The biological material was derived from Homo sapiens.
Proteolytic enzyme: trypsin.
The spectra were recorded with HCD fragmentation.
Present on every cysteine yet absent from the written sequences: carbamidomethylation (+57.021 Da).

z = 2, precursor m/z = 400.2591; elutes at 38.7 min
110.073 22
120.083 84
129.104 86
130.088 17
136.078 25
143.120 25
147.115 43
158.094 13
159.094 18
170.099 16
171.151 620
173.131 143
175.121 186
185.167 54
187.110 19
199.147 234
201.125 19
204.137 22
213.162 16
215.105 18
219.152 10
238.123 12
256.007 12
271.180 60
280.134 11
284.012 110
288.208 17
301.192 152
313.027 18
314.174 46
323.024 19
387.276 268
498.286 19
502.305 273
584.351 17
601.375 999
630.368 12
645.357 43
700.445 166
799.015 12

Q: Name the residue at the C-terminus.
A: Arginine, i.e. R.

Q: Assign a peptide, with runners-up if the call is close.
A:
#1 VVVDVLR - 0.99

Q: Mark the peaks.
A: y1-NH3 at 158.09; a2 at 171.15; y1 at 175.12; int. VL-CO at 185.17; int. VD-CO at 187.11; b2 at 199.15; int. VL at 213.16; int. VD at 215.11; y2-NH3 at 271.18; y2 at 288.21; y5++ at 301.19; int. VVD at 314.17; y3 at 387.28; y4 at 502.31; y5-NH3 at 584.35; y5 at 601.38; y6 at 700.45

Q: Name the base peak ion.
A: The ion y5 accounts for m/z 601.375: the last 5 residues (VDVLR), charge 1+.

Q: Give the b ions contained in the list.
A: b2.